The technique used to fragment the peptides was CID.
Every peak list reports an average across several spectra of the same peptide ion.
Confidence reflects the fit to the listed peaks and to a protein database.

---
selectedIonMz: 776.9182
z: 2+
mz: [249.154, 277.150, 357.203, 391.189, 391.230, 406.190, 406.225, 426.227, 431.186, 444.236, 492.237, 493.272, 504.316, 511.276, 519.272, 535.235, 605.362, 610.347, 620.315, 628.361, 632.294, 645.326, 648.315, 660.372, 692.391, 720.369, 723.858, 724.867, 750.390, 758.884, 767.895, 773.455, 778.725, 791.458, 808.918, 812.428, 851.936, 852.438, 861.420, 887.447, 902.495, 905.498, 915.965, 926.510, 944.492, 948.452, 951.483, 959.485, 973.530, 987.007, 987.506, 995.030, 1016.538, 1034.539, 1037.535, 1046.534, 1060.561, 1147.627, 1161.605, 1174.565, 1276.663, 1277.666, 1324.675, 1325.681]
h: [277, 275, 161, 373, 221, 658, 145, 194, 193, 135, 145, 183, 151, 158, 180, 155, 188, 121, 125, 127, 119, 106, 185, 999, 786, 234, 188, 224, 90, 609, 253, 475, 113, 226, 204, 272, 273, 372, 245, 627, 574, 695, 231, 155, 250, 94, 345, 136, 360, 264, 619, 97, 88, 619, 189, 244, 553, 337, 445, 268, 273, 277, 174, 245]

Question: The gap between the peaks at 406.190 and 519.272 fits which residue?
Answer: They sit 113.082 apart, and that matches leucine or isoleucine (L/I) (residue mass 113.084).

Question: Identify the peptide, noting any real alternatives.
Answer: LYELENVSTIIMK
Match confidence: very high

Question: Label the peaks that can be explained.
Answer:
- 249.15: a2+
- 277.15: b2+
- 391.23: y3+
- 406.19: b3+
- 504.32: y4+
- 519.27: b4+
- 535.24: internal-YELE
- 605.36: y5+
- 620.32: a5+
- 648.32: b5+
- 692.39: y6+
- 720.37: y12++
- 767.90: prec-H2O++
- 773.46: y7-H2O+
- 791.46: y7+
- 861.42: b7+
- 905.50: y8+
- 948.45: b8+
- 1016.54: y9-H2O+
- 1034.54: y9+
- 1147.63: y10+
- 1276.66: y11+
- 1277.67: y11+ isotope

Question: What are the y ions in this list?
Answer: y3, y4, y5, y6, y7, y8, y9, y10, y11 and y12.

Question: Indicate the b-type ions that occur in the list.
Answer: b2, b3, b4, b5, b7 and b8.